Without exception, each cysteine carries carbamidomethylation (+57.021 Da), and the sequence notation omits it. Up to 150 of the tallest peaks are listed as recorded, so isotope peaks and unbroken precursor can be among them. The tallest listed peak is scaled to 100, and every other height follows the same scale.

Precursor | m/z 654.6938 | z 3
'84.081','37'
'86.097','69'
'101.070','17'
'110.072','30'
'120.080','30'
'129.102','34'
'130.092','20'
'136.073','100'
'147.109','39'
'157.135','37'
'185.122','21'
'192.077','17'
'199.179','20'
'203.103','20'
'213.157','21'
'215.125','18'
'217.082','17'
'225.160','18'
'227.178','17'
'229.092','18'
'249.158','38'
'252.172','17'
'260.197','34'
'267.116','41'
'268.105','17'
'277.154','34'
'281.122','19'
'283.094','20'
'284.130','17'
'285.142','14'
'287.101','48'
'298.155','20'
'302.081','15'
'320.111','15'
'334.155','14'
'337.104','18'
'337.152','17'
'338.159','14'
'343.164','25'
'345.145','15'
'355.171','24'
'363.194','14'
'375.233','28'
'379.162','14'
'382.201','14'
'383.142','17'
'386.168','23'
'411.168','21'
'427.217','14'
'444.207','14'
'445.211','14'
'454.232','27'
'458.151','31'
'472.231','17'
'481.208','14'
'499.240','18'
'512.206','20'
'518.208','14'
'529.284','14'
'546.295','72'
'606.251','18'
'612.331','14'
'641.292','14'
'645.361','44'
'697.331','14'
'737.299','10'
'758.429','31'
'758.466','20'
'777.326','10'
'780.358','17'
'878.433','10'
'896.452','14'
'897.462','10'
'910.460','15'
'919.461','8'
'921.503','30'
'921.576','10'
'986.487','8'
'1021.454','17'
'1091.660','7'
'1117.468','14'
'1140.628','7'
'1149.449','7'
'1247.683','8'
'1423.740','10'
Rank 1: AILTTENQGLYLVGNDLK (prob. 0.90)
Modified residues: none
Chemical formula: C87H144N22O29
Precursor error: +6.4 ppm
Matched intensity: 40%
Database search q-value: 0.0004
Precursor neutral mass: 1961.060 Da
Peak identities: 136.07 imm. Y, 546.30 y5, 86.10 imm. L/I, 287.10 internal-GND, 645.36 y6, 147.11 y1, 84.08 imm. K-17, 157.14 a2, 260.20 y2, 129.10 y1-18, 758.43 y7, 921.50 y8, 375.23 y3, 343.16 internal-NDL, 386.17 internal-VGND, 185.12 b2, 472.23 y4-17, 101.07 imm. Q, 345.15 internal-TEN, 910.46 b9-18

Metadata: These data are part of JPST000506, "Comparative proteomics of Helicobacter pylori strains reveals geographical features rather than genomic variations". Proteins were subjected to digestion with trypsin.